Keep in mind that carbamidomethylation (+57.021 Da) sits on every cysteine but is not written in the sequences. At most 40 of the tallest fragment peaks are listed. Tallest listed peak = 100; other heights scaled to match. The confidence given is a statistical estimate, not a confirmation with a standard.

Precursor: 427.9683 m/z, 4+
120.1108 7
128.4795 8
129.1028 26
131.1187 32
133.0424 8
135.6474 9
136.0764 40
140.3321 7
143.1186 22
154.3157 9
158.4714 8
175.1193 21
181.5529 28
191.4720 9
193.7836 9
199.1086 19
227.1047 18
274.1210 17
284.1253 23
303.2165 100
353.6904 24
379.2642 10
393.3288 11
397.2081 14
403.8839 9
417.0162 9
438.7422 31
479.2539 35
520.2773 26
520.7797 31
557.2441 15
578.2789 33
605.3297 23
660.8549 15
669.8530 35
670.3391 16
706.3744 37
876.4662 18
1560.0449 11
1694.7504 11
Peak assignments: 175.1193 -> y1 | 303.2165 -> y2 | 578.2789 -> y4 | 706.3744 -> y5 | 353.6904 -> y5^2+ | 876.4662 -> y7 | 438.7422 -> y7^2+ | 520.2773 -> y8^2+ | 605.3297 -> y10^2+ | 403.8839 -> y10^3+ | 669.8530 -> y11^2+ | 479.2539 -> y12^3+ | 274.1210 -> b2 | 557.2441 -> b5 | 670.3391 -> b6 | 660.8549 -> y11-H2O^2+ | 199.1086 -> int. PE-CO | 227.1047 -> int. PE | 284.1253 -> int. PEG | 133.0424 -> imm(C(cam)) | 136.0764 -> imm(Y) | 520.7797 -> y8^2+ M+1
Call: LCPEGLYGIKCDKR
Chance of being right: 0.99
Modified residues: only the fixed ones
Formula: C73H121N21O22S2
Monoisotopic mass: 1707.8436 Da
Precursor error: +0.3 ppm
Backbone bonds with an ion: 10 of 13
Organism: Homo sapiens
Neutral mass: 1707.844 Da

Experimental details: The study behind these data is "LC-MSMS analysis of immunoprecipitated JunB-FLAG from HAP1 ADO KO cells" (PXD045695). Organism(s): Homo sapiens. The digest was prepared with trypsin. The mass spectrometer used was Orbitrap Eclipse, with HCD as the fragmentation method.